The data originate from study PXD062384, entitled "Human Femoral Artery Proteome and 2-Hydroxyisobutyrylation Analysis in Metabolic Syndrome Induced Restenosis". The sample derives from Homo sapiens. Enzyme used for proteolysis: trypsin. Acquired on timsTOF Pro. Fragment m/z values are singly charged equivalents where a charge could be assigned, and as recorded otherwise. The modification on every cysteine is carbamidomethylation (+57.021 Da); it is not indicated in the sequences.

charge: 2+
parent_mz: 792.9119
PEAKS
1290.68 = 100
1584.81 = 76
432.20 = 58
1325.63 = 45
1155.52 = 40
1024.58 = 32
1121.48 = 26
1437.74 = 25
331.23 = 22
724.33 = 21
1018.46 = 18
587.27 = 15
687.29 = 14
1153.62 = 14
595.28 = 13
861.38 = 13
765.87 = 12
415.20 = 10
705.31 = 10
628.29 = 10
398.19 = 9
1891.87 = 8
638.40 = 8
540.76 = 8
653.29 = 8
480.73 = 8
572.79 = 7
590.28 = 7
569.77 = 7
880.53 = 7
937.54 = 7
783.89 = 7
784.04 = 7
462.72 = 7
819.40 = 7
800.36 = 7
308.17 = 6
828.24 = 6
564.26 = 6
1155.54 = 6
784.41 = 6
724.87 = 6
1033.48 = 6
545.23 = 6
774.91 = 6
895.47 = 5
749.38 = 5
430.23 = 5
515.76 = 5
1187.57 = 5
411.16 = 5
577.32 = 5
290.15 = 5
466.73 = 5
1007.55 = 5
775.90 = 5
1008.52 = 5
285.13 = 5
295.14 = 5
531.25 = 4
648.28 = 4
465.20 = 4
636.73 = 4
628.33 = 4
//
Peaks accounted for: y3 +ALK (331.23) | y6 +AHV (638.40) | y8 +LE (880.53) | y9 +G (937.54) | y10 +S (1024.58) | y11 +E (1153.62) | y11^2 (577.32) | y12 +H (1290.68) | y13 +F (1437.74) | b2 +FF (295.14) | b3 +H (432.20) | b5 +ES (648.28) | b6 +G (705.31) | b9 +LEA (1018.46) | b10 +H (1155.52) | b12 +VA (1325.63) | y10-NH3 (1007.55) | b6-H2O (687.29) | parent-H2O^2 (783.89) | parent-NH3^2 (784.41) | parent (1584.81) | int(AHV) (308.17) | int(HESG) (411.16)
Match: FFHESGLEAHVALK
Probability: 99%
Modified residues: none | Calculated mass: 1583.8096 Da | Precursor error: -0.2 ppm | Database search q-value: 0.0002 | Protein: Apolipoprotein B-100 (APOB, P04114) | Location: 905-918 | Species: Homo sapiens | Observed mass: 1583.809 Da | Termini: one end was not made by the enzyme | Stretches of unproven order: L7-E8, L13-K14